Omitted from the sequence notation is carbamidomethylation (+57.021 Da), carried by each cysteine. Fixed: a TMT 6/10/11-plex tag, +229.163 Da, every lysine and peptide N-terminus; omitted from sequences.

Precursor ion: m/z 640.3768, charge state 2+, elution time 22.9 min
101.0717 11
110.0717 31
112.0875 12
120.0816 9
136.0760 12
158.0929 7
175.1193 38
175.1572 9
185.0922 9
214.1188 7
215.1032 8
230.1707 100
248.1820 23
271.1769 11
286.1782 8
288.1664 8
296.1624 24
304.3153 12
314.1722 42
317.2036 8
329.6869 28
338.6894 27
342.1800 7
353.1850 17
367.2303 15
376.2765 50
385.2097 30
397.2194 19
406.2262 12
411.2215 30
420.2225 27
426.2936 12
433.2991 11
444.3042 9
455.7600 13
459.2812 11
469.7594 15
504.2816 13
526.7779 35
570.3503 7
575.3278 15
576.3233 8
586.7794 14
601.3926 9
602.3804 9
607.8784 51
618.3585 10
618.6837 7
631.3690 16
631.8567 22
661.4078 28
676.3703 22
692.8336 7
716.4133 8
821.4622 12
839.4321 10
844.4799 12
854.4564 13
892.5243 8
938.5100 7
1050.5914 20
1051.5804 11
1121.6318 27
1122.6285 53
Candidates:
1) SAAATCLK, likely, 80%
2) PVSGNYGK, long shot, 5%
3) none of these, long shot, 15%
Measured neutral mass: 1278.739 Da
Identified fragments, taking the likeliest candidate:
intact tag 230.1707
y1 376.2765
prec-NH3 2+ 631.8567
b5 631.3690
y5 821.4622
b3 459.2812
y6 892.5243
b1 317.2036

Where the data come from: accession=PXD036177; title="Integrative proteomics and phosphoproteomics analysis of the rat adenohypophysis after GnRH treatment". Source species: Rattus norvegicus. Experimental condition: material: adenohypophysis; multiplexed conditions: negative control and GnRH (gonadorelin) treated. Digest: trypsin. Acquisition: HCD on Q Exactive HF.